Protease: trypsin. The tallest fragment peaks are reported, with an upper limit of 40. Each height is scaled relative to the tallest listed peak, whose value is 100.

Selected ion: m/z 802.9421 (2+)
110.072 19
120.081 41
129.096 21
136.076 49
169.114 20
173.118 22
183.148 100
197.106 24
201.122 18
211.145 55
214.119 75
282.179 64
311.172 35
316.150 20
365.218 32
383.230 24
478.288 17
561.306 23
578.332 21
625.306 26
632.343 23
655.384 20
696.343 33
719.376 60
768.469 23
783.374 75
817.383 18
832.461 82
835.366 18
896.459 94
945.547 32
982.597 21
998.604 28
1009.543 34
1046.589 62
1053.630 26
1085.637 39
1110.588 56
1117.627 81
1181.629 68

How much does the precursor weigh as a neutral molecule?
In daltons, 1603.870, from (m/z − 1.00728) × 2.

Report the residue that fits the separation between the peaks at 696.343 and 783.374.
Observed 87.031, residue mass 87.032, matched to serine (S).

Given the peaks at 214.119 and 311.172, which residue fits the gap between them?
Spacing 97.053 -> proline (P), residue mass 97.053.

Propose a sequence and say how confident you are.
VNPIATILSAAM[Oxidation]M[Oxidation]LK, probability 99%

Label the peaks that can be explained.
625.306,y5
696.343,y6
783.374,y7
896.459,y8
1009.543,y9
1110.588,y10
1181.629,y11
214.119,b2
311.172,b3
561.306,y5-64
632.343,y6-64
719.376,y7-64
832.461,y8-64
945.547,y9-64
1046.589,y10-64
1117.627,y11-64
578.332,b6-18
383.230,internal PIAT